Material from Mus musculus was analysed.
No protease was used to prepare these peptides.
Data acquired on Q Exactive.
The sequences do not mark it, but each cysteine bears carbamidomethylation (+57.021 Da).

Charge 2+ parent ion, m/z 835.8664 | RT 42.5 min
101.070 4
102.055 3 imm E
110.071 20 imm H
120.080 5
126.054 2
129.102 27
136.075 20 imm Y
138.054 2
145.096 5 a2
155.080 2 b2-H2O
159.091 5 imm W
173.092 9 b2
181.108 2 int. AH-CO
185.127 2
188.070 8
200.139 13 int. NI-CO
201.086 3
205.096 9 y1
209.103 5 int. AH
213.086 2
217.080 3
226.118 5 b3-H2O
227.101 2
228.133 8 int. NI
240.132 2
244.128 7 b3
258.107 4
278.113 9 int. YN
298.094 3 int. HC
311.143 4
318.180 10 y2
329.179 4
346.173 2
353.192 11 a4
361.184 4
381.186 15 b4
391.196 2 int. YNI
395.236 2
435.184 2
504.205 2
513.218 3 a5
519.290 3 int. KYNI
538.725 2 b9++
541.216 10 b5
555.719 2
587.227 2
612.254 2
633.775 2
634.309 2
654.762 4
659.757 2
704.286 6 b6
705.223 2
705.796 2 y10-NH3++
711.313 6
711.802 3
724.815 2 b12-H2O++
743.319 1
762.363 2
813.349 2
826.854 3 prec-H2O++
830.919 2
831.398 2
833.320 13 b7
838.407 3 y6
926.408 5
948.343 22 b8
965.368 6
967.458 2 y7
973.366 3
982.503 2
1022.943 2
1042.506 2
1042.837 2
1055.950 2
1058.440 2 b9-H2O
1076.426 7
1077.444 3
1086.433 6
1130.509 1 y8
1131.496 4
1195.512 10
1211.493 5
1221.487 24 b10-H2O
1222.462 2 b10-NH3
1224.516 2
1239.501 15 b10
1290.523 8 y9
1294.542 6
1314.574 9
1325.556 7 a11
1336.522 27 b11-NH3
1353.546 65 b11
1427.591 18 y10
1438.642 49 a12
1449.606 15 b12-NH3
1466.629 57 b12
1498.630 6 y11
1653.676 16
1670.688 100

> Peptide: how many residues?
A total of 13 residues.

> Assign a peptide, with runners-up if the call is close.
TAAHCYEDKYNIW
Match confidence: 99%

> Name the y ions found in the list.
y1, y2, y6, y7, y8, y9, y10 and y11.

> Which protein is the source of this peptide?
Kallikrein 1-related peptidase b22 (Klk1b22, P15948), residues 62 to 74.

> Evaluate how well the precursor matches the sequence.
The calculated m/z comes out at 835.8670, for an error of -0.7 ppm.